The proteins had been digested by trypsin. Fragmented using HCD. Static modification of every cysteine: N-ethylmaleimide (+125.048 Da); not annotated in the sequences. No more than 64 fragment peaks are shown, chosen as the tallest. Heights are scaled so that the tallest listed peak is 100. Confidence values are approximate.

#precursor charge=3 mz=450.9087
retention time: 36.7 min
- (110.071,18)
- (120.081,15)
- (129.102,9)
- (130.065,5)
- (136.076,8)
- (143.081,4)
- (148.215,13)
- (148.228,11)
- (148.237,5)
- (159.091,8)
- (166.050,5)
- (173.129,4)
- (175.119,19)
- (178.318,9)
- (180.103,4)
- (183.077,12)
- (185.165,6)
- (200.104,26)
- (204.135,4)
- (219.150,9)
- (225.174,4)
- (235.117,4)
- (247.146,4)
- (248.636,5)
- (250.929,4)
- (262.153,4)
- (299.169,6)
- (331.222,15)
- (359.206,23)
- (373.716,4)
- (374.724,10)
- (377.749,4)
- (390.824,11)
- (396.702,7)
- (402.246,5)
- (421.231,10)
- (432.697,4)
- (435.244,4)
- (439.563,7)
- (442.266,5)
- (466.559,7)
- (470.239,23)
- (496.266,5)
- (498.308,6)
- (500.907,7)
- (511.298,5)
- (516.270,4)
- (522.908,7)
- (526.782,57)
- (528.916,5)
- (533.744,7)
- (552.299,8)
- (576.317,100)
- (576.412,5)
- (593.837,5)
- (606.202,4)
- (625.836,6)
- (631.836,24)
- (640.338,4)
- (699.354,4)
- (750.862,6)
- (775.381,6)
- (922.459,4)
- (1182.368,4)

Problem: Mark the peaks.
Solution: 175.119 (y1 +R), 331.222 (y2 +R), 396.702 (y7++), 470.239 (y8++ +F), 526.782 (y9++ +L), 576.317 (y10++ +V), 640.338 (y11++ +Q), 200.104 (b2 +AQ), 299.169 (b3 +V), 775.381 (y7-NH3), 631.836 (y11-NH3++), 183.077 (b2-NH3), 120.081 (immonium F)

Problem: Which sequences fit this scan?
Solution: AQVLFSATSDRR
Reliability: 0.99

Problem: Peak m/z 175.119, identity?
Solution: m/z 175.119, ion y1, the last residue (R), charge 1+.